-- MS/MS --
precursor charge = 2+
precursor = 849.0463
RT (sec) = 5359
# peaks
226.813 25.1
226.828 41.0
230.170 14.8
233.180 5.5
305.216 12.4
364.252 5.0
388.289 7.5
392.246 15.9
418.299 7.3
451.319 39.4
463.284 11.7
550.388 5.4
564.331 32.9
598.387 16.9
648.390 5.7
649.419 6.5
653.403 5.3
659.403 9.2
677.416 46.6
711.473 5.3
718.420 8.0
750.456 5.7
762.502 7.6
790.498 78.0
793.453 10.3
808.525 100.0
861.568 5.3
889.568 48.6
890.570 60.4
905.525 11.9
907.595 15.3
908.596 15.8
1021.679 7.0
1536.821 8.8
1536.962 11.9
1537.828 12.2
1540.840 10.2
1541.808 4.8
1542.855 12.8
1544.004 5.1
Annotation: 451.319 -> y_1, 598.387 -> y_2, 711.473 -> y_3, 808.525 -> y_4, 907.595 -> y_5, 392.246 -> b_1, 463.284 -> b_2, 564.331 -> b_3, 677.416 -> b_4, 790.498 -> b_5, 889.568 -> b_6, 890.570 -> y_5-17, 659.403 -> b_4-18, 364.252 -> a_1, 649.419 -> a_4, 762.502 -> a_5, 861.568 -> a_6, 305.216 -> intact tag, 908.596 -> y_5 13C
Candidate sequences:
1) (tmtpro)-SATLLVPLFK(tmtpro) 0.99
Mods: a TMTpro tag on the N-terminus and a TMTpro tag on K10
Chemical formula: C69[13C]14H139N13[15N]4O19
Mass error: -0.2 ppm
Precursor neutral mass: 1696.078 Da

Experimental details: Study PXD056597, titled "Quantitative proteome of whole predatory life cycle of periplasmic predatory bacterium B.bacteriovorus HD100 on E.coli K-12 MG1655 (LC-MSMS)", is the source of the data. The sample analysed here came from Bdellovibrio bacteriovorus HD100. Sample conditions: strain: HD100 and K-12 MG1655; material: cell pellet; genotype: wild type; medium: Ca/HEPES buffer. enzyme=trypsin. Note that the instrument was Orbitrap Fusion Lumos.